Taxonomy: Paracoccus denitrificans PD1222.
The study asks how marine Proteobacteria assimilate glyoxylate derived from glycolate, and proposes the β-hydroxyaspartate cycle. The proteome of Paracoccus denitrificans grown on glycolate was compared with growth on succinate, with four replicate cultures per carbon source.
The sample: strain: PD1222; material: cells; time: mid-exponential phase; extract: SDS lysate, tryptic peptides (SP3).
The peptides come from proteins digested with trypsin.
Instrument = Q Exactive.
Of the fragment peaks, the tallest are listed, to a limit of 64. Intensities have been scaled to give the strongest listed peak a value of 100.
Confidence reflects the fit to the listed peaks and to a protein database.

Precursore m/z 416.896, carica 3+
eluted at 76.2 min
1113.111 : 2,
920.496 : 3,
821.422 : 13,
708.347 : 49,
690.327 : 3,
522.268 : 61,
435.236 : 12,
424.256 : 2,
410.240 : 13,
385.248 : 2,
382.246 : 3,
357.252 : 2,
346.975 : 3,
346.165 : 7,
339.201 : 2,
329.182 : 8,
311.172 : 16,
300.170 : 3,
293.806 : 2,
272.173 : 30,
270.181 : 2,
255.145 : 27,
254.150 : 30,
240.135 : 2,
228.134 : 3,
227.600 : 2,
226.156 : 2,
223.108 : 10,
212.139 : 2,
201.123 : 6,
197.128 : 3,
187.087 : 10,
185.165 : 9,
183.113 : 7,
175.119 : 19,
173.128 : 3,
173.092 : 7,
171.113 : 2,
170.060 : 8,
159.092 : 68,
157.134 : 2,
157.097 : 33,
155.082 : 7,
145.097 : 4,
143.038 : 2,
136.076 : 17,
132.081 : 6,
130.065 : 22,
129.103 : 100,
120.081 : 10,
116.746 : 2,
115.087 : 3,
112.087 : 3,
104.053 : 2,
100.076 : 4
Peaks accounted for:
y1: 175.12
y2: 272.17
y3: 435.24
y4: 522.27
y5: 708.35
y7: 920.50
b2: 157.10
b3: 228.13
b4: 329.18
y2-NH3: 255.15
y5-NH3^2: 346.17
b4-H2O: 311.17
b5-H2O: 410.24
a2: 129.10
int(AT-CO): 145.10
int(AT-H2O): 155.08
int(VA): 171.11
int(AT): 173.09
int(TV-CO): 173.13
int(TV-H2O): 183.11
int(TV): 201.12
int(IW): 300.17
immonium R-NH3: 112.09
immonium Y: 136.08
immonium W: 159.09
Peptide: GVATVIWSYPR (confidence 99%)
Modifications: none | Theoretical neutral mass: 1247.6663 Da | Matched intensity: 75% | Bond coverage: 8 of 10 | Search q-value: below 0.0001 | Protein: fructose-bisphosphate aldolase (Pden_1920, A1B3C0) | Taxon: Paracoccus denitrificans | Residues the ladder does not order: G1-V2, V5-I6